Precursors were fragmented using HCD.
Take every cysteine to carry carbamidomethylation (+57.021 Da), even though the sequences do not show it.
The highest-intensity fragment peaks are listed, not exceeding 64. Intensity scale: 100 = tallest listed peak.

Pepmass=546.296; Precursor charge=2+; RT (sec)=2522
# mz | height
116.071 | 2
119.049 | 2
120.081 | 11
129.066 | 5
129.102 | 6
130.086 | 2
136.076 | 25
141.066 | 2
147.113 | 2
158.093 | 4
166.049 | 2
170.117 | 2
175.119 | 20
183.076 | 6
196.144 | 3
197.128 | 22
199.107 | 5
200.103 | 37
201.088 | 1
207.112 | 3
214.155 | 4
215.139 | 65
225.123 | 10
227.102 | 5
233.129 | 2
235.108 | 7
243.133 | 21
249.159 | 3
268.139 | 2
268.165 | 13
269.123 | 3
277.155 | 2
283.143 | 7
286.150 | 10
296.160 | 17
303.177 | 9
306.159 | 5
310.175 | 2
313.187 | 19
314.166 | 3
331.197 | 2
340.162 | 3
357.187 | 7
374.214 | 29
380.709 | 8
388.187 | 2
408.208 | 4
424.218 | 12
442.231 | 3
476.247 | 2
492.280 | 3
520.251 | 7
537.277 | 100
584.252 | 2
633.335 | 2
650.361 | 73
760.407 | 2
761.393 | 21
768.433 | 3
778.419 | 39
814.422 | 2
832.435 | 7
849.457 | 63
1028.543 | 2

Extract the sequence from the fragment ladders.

Charge 2+ and m/z 546.296 put the neutral mass of the precursor at 1090.577 Da.

y ions, from the C-terminus, starting at water plus a proton (19.018):
y1 175.119: +156.101 = R
y2 303.177: +128.058 = Q
y3 374.214: +71.037 = A
y4 537.277: +163.063 = Y
y5 650.361: +113.084 = L/I
y6 778.419: +128.058 = Q
y7 849.457: +71.038 = A
Last y ion to MH+: 242.13 = a gap (could be E + L/I, or K + N, in either order)

b series | from N-terminus | start H+ (1.007):
b2 243.133: +242.126 = a gap (could be E + L/I, or K + N, in either order)
b4 442.231: +199.098 = a gap (could be A + Q, in either order)

From these steps alone: [242.126 Da]AQLYAQR. L is written for L/I.

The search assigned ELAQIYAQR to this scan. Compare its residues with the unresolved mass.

- EL: calculated 242.127, observed 242.126
Whole peptide: calculated 1090.577 Da, measured 1090.577.

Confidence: 0.99
Fragment annotation: 136.076: immonium Y; 158.093: y1-NH3+; 175.119: y1+; 200.103: int(AQ); 207.112: int(YA-CO); 215.139: a2+; 225.123: b2-H2O+; 235.108: int(YA); 243.133: b2+; 249.159: int(IY-CO); 277.155: int(IY); 286.150: y2-NH3+; 296.160: b3-H2O+; 303.177: y2+; 313.187: int(LAQ); 357.187: y3-NH3+; 374.214: y3+; 424.218: b4-H2O+; 442.231: b4+; 476.247: int(AQIY); 520.251: y4-NH3+; 537.277: y4+; 633.335: y5-NH3+; 650.361: y5+; 761.393: y6-NH3+; 778.419: y6+; 832.435: y7-NH3+; 849.457: y7+